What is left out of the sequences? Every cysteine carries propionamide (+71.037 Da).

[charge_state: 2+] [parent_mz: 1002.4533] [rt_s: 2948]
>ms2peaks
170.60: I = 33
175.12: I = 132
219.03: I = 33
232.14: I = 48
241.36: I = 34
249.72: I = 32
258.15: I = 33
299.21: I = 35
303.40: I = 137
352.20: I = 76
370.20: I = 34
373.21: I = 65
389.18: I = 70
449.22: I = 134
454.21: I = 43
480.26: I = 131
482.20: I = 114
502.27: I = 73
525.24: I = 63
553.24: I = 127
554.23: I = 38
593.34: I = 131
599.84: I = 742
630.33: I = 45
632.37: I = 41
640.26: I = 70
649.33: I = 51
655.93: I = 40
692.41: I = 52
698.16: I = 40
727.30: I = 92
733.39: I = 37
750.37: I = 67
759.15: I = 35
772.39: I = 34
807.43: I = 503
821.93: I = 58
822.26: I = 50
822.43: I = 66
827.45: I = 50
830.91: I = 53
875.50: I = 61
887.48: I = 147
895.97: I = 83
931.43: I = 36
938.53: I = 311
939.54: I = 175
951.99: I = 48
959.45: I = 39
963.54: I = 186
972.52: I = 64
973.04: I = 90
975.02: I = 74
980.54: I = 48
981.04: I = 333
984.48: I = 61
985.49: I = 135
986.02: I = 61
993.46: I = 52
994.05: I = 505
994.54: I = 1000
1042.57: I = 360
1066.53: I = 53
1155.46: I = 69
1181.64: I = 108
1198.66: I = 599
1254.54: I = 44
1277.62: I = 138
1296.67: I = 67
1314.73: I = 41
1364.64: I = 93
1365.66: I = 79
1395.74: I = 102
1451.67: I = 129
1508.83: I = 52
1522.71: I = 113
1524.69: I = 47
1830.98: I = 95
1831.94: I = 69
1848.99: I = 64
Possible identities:
#1 SEAGHASSPDSEVTSLCQK | high
PTMs: only the fixed ones | Chemical formula: C80H130N24O34S | Calculated mass: 2002.8902 Da | Mass error: +0.9 ppm | Bonds covered: 7 of 18 | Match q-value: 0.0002 | Protein: Zinc finger CCHC domain-containing protein 8 (ZCCHC8, Q6NZY4) | Residues: 591-609 | Species: Homo sapiens
Assigned peaks:
258.15 → y2-NH3
449.22 → y3
482.20 → b5
525.24 → a6
553.24 → b6
640.26 → b7
649.33 → y5
727.30 → b8
993.46 → precursor-H2O^2
1155.46 → b12
1277.62 → y11
1364.64 → y12
1451.67 → y13
1522.71 → y14

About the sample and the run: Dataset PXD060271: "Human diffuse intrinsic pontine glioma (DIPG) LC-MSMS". This one is from Homo sapiens. The study examines how H3.3K27M oncohistones drive CREB5/ID1 expression to sustain stem-like states in diffuse intrinsic pontine glioma (DIPG) cells, and how CREB5 works with the chromatin remodeler BRG1. This dataset is an anti-Flag immunoprecipitation mass spectrometry experiment in DIPG cells, comparing a Flag-tagged bait with an empty vector control. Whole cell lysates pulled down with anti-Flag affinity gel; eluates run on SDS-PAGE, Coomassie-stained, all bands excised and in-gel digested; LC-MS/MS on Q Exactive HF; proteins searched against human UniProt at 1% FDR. Digestion protease: trypsin. Instrument = Q Exactive HF; fragmentation = HCD.